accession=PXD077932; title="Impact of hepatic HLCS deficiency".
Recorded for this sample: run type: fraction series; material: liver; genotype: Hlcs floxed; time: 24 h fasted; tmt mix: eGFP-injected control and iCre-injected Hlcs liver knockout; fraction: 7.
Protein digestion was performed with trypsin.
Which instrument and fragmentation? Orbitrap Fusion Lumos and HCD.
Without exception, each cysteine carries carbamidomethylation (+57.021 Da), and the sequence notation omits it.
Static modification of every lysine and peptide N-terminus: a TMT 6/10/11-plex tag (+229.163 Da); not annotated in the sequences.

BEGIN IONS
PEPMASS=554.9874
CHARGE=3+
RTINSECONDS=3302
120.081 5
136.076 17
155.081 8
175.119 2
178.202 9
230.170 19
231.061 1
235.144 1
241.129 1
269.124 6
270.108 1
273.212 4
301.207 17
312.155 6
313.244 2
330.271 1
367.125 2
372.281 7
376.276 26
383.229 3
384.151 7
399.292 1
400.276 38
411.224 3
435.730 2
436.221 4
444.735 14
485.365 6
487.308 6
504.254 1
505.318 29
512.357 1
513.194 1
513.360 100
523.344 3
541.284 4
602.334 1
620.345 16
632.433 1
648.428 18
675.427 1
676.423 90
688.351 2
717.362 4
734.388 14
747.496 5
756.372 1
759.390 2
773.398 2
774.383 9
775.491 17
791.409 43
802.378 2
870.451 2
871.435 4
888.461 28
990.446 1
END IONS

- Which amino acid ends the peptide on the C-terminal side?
  Lysine (K).

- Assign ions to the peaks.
  376.276 is y1, 505.318 is y2, 620.345 is y3, 734.388 is y4, 791.409 is y5, 888.461 is y6, 444.735 is y6++, 301.207 is b1, 400.276 is b2, 513.360 is b3, 676.423 is b4, 775.491 is b5, 487.308 is y2-H2O, 602.334 is y3-H2O, 717.362 is y4-NH3, 773.398 is y5-H2O, 774.383 is y5-NH3, 870.451 is y6-H2O, 871.435 is y6-NH3, 435.730 is y6-H2O++, 436.221 is y6-NH3++, 273.212 is a1, 372.281 is a2, 485.365 is a3, 648.428 is a4, 747.496 is a5, 155.081 is int(PG), 269.124 is int(PGN), 384.151 is int(PGND), 513.194 is int(PGNDE), 136.076 is immonium Y, 230.170 is cleaved tag

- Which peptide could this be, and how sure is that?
  AVLYVPGNDEK
Confidence: near certain, 99%

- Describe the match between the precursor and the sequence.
  By calculation the m/z is 554.9871, which means an error of +0.6 ppm.